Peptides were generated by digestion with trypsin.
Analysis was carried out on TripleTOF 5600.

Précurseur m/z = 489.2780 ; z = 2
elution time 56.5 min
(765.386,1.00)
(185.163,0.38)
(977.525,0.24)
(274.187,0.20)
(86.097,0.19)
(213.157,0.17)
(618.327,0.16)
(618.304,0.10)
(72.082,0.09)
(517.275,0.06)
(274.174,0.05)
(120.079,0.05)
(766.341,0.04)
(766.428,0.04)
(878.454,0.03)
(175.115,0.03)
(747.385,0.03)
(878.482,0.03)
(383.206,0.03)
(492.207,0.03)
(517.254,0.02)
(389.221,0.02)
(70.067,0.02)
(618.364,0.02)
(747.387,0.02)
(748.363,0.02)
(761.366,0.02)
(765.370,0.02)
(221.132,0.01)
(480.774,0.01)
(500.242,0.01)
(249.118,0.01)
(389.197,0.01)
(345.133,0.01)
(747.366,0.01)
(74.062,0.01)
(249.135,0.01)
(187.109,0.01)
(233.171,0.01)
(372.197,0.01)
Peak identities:
m/z 72.082: imm V
m/z 74.062: imm T
m/z 86.097: imm L/I
m/z 120.079: imm F
m/z 175.115: y1
m/z 185.163: a2
m/z 213.157: b2
m/z 274.187: y2
m/z 372.197: y3-NH3
m/z 383.206: y6 2+
m/z 389.221: y3
m/z 480.774: precursor-NH3 2+
m/z 492.207: int. FTQD
m/z 500.242: y4-NH3
m/z 517.275: y4
m/z 618.327: y5
m/z 747.385: y6-H2O
m/z 748.363: y6-NH3
m/z 765.386: y6
m/z 878.482: y7
Assignment: VIFTQDVR
Assignment confidence: 0.99
Not ruled out: none
Mods: none
Elemental formula: C44H72N12O13
Calculated mass: 976.5342 Da
Error: +7.4 ppm
Explained intensity: 78%
Backbone bonds with an ion: 7 of 7
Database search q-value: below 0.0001
Neutral mass: 976.541 Da